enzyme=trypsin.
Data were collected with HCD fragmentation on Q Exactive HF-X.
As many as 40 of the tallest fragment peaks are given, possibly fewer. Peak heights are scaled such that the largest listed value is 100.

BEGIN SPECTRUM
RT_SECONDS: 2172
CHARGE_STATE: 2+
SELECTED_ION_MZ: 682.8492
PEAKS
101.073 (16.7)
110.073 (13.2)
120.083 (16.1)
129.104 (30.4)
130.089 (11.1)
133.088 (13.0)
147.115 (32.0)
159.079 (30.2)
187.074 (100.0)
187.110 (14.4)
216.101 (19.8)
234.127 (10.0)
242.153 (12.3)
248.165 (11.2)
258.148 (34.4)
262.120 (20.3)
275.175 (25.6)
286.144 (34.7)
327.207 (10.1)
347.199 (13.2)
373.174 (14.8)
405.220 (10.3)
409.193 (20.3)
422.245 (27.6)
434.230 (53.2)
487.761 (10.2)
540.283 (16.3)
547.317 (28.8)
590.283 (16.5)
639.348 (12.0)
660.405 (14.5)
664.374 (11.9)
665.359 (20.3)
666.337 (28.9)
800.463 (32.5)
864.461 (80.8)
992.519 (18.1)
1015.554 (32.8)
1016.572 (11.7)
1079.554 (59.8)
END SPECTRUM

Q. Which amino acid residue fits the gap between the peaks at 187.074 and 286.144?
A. It works out to 99.070, which fits valine (V) (residue mass 99.068).

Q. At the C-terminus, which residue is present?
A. Lysine, symbol K.

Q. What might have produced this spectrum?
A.
* GEVSQGM[Oxidation]ILSAEK	99%

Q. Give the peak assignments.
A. 147.12: y1, 347.20: y3, 434.23: y4, 547.32: y5, 660.41: y6, 864.46: y8, 992.52: y9, 1079.55: y10, 540.28: y10++, 187.07: b2, 286.14: b3, 373.17: b4, 129.10: y1-H2O, 130.09: y1-NH3, 800.46: y8-CH4SO, 487.76: y9-H2O++, 1015.55: y10-CH4SO, 159.08: a2, 258.15: a3, 187.11: VS internal, 216.10: SQ internal, 101.07: Q immonium

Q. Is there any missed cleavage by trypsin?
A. It has none.